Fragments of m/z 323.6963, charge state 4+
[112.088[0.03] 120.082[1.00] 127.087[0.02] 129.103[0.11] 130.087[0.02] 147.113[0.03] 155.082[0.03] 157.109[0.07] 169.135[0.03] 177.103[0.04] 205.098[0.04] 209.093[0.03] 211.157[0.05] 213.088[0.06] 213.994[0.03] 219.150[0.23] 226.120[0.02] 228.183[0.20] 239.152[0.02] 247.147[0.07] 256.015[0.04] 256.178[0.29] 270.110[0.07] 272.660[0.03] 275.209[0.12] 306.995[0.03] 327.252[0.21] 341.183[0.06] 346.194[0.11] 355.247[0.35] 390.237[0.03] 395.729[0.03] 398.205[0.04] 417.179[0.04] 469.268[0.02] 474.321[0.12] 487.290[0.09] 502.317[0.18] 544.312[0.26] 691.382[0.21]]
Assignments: 147.113 = y1 | 275.209 = y2 | 390.237 = y3 | 487.290 = y4 | 544.312 = y5 | 272.660 = y5 2+ | 691.382 = y6 | 346.194 = y6 2+ | 395.729 = y7 2+ | 469.268 = y8 2+ | 256.178 = b2 | 355.247 = b3 | 502.317 = b4 | 129.103 = y1-H2O | 130.087 = y1-NH3 | 239.152 = b2-NH3 | 228.183 = a2 | 327.252 = a3 | 474.321 = a4 | 127.087 = internal GP-CO | 155.082 = internal GP | 177.103 = internal FG-CO | 205.098 = internal FG | 213.088 = internal PD | 219.150 = internal VF-CO | 247.147 = internal VF | 270.110 = internal GPD | 341.183 = internal PDK | 398.205 = internal GPDK | 417.179 = internal FGPD | 112.088 = imm(R-NH3) | 120.082 = imm(F)
Call: RVVFVFGPDKK (high)
Theoretical neutral mass: 1290.7448 Da; Intensity explained: 94%; Species: Homo sapiens; Observed mass: 1290.756 Da

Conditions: Derived from Homo sapiens. Tandem mass spectra were obtained by HCD.